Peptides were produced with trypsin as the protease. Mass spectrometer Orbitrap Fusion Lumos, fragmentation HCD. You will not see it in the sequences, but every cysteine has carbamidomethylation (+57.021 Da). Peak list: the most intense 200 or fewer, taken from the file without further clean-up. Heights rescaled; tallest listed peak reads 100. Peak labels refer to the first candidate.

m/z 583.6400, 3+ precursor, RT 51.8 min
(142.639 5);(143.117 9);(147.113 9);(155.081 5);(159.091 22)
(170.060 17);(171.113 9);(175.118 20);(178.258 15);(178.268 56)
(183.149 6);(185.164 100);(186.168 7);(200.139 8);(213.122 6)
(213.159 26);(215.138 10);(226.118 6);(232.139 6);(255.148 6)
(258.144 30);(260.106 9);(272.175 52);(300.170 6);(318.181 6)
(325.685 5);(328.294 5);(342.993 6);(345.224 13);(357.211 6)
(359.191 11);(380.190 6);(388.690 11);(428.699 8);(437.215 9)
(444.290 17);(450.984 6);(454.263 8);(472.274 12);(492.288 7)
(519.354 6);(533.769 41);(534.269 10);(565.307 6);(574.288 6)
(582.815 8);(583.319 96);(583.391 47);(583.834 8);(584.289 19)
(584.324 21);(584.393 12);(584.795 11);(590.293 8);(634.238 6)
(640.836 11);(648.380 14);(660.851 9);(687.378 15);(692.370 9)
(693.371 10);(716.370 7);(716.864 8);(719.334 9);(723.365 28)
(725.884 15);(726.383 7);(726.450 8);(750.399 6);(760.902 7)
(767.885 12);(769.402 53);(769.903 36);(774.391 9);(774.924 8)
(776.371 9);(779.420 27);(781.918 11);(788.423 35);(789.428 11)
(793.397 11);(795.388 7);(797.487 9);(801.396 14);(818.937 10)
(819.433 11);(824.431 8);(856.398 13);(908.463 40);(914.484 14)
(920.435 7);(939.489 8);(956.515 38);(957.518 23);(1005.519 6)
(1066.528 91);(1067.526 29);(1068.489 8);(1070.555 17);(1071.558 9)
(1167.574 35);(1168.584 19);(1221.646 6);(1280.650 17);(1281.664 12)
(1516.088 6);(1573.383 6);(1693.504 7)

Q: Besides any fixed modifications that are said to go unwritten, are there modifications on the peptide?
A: No modification to report.

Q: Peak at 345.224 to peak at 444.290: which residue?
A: The step is 99.066; valine (V) has residue mass 99.068 and matches it.

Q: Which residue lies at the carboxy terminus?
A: Arginine, symbol R.

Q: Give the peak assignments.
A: 175.118 [y1 +R]; 232.139 [y2 +G]; 345.224 [y3 +I]; 444.290 [y4 +V]; 687.378 [y6 +NE]; 788.423 [y7 +T]; 956.515 [y9 +PA]; 1070.555 [y10 +N]; 660.851 [y12 2+ +IH]; 781.918 [y14 2+ +IE]; 300.170 [b2 +WI]; 793.397 [b6]; 939.489 [y9-NH3]; 716.370 [y13-H2O 2+]; 716.864 [y13-NH3 2+]; 776.371 [b6-NH3]; 388.690 [b6-NH3 2+]; 437.215 [b7-NH3 2+]; 272.175 [a2]; 380.190 [internal EIH]; 159.091 [W immonium]; 789.428 [y7 isotope]; 957.518 [y9 isotope]; 1071.558 [y10 isotope]

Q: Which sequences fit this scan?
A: {"WIEIHNPATNEVIGR": 0.99}
Probably mixed in: IVSGIITPIHEQWEK (3+, m/z 583.99): 147.113 [y1]; 213.159 [b2]; 357.211 [b4]; 590.293 [y4]; 719.334 [y5]; 856.398 [y6]; 1066.528 [y8]; 1167.574 [y9]